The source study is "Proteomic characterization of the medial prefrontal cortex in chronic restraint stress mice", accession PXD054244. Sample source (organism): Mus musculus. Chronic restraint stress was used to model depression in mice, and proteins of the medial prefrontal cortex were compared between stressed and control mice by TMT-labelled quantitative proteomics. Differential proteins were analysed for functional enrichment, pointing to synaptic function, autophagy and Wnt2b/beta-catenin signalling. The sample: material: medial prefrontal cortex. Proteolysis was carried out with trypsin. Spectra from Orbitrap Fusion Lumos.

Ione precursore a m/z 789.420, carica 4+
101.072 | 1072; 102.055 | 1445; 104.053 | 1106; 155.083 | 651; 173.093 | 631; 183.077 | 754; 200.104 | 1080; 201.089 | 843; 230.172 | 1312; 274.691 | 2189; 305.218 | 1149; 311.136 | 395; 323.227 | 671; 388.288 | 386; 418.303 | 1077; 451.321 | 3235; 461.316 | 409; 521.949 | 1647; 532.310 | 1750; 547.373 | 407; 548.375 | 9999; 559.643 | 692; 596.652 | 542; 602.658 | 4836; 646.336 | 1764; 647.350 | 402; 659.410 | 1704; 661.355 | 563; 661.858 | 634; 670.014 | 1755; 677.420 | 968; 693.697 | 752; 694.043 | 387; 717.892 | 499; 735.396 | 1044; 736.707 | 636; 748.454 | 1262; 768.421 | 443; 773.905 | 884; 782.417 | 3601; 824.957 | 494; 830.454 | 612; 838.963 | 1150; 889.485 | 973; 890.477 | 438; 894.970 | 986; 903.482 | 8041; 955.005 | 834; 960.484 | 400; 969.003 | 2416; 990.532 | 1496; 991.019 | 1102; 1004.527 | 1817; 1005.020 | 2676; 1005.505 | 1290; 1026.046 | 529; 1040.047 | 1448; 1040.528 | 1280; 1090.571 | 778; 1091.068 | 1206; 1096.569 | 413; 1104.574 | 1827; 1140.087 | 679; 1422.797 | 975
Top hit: (+304.21)-RPRPHDEELEIEMAAEAQAEPK(+304.21)
ID confidence: very high, 99%
Mods: a TMTpro tag on the N-terminus and a TMTpro tag on K22 | Elemental formula: C123[13C]14H222N34[15N]4O44S | Monoisotopic mass: 3153.6374 Da | Bond coverage: 16 of 21 | Source protein: Microtubule-associated protein 2 (Map2, P20357) | Stretches of unproven order: P2-D6
Fragment matches: 101.072 immonium Q; 102.055 immonium E; 104.053 immonium M; 173.093 int. AE-CO; 183.077 int. AE-H2O; 200.104 int. AQ; 201.089 int. AE; 274.691 y2^2+; 305.218 intact tag; 451.321 y1; 461.316 b1; 521.949 b10^3+; 532.310 b6^2+; 548.375 y2; 559.643 b11^3+; 602.658 b12^3+; 646.336 b13^3+; 659.410 y3-H2O; 661.355 b8^2+; 661.858 b8^2+ M+1; 670.014 b14^3+; 677.420 y3; 693.697 b15^3+; 717.892 b9^2+; 736.707 b16^3+; 748.454 y4; 773.905 b10-NH3^2+; 782.417 b10^2+; 830.454 b11-NH3^2+; 838.963 b11^2+; 894.970 b12-NH3^2+; 903.482 b12^2+; 960.484 b13-NH3^2+; 969.003 b13^2+; 1004.527 b14^2+; 1005.020 b14^2+ M+1; 1040.047 b15^2+; 1104.574 b16^2+; 1140.087 b17^2+